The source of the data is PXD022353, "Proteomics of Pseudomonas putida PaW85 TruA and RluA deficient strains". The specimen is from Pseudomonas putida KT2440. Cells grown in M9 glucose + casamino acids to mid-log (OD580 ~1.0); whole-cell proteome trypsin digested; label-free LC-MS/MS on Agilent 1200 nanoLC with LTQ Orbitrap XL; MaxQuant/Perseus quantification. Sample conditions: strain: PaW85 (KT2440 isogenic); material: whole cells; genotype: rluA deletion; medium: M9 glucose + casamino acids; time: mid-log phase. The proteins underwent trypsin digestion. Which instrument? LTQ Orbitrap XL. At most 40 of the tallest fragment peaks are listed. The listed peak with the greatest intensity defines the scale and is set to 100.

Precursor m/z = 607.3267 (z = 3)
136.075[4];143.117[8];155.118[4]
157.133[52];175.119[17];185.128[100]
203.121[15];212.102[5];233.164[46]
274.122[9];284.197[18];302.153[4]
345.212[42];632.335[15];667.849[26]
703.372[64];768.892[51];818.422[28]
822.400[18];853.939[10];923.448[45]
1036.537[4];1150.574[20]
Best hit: IAVMAALNITHEMLHR
Estimated confidence: confident, 99%
Mods: none
Formula: C79H134N24O21S2
Error: -0.8 ppm
Matched intensity: 79%
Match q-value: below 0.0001
Protein match: Cell division protein ZapA (PP_5202, Q88CH9)
Species: Pseudomonas putida
Precursor neutral mass: 1818.958 Da
Residues whose order the peaks leave open: H11-H15
Explained peaks:
- a2, 157.13
- y1, 175.12
- b2, 185.13
- internal MAA, 274.12
- b3, 284.20
- internal AVM, 302.15
- y10^2, 632.34
- y11^2, 667.85
- y12^2, 703.37
- y13^2, 768.89
- y14^2, 818.42
- y6, 822.40
- y15^2, 853.94
- y7, 923.45
- y8, 1036.54
- y9, 1150.57